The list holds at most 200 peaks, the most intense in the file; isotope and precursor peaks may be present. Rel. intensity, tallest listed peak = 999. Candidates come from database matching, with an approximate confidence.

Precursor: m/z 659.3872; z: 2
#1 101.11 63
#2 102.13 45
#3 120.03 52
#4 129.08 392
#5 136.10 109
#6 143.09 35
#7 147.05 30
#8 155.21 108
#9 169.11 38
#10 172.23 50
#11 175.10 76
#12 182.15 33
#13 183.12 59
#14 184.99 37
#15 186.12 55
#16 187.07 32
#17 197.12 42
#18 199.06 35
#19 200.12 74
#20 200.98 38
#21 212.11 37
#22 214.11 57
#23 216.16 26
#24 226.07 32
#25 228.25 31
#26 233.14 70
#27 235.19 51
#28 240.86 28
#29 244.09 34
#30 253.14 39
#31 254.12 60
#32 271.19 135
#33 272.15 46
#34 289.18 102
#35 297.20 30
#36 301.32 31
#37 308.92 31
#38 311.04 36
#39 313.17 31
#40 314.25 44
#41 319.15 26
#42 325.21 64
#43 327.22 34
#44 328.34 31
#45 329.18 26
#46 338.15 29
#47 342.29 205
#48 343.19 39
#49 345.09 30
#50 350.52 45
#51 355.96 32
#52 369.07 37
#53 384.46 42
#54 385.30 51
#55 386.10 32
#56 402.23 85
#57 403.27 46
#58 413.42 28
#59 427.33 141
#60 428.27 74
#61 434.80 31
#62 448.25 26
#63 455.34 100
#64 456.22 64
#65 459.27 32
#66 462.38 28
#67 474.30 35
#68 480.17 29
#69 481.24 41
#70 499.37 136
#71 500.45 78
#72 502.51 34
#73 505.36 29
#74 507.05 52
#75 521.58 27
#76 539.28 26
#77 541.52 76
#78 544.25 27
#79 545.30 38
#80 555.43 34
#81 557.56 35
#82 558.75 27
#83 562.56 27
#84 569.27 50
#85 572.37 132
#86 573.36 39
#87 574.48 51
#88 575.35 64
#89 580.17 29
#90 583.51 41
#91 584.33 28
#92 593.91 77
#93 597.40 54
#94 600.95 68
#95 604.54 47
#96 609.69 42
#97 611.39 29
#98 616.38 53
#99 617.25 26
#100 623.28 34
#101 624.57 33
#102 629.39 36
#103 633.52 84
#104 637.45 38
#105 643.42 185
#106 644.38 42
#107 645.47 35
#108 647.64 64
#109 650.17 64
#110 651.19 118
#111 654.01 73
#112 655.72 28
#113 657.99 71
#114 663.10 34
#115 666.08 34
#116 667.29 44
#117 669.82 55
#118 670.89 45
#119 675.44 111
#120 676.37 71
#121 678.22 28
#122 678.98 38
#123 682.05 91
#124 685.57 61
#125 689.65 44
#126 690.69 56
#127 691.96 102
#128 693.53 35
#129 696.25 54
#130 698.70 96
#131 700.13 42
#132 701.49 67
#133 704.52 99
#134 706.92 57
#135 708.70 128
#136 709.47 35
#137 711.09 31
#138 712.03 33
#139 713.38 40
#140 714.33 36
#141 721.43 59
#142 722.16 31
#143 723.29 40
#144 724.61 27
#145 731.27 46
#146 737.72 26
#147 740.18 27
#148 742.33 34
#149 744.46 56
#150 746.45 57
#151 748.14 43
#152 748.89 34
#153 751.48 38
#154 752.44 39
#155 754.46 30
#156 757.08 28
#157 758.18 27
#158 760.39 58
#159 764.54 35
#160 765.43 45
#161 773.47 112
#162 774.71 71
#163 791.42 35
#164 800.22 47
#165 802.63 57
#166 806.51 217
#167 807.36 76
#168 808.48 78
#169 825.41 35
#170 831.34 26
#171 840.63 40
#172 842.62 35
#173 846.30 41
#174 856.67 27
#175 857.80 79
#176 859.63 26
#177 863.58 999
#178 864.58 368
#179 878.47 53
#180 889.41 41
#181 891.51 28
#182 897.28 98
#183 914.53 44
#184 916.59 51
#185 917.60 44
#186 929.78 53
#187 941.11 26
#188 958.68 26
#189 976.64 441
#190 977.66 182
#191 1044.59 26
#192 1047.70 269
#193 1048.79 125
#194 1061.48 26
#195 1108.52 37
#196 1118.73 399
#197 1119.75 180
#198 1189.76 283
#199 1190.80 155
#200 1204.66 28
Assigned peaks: 175.10: y1; 402.23: y4; 572.37: y6; 643.42: y7; 806.51: y8; 863.58: y9; 976.64: y10; 1047.70: y11; 1118.73: y12; 1189.76: y13; 200.12: b2; 271.19: b3; 342.29: b4; 455.34: b5; 675.44: b7; 746.45: b8; 916.59: b10; 182.15: b2-H2O; 172.23: a2; 314.25: a4; 427.33: a5; 136.10: immonium Y; 573.36: y6 M+1; 644.38: y7 M+1; 807.36: y8 M+1; 864.58: y9 M+1; 977.66: y10 M+1; 1048.79: y11 M+1; 1119.75: y12 M+1; 1190.80: y13 M+1
ID: KAAAIGYAGIGGLR
Probability correct: 99%
Matched intensity: 40%
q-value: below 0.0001
Source protein: Myosin H (TGME49_243250, A0A125YQD4)
Location: 870-883
Species: Toxoplasma gondii
Measured neutral mass: 1316.760 Da
Order not fixed by the main ion series: G9-I10, G11-L13

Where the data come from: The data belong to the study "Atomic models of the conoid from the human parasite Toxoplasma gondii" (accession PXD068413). The sample comes from Toxoplasma gondii. The proteins were cleaved with trypsin. Recorded on Orbitrap Eclipse. Fragment tolerance: 0.5 m/z.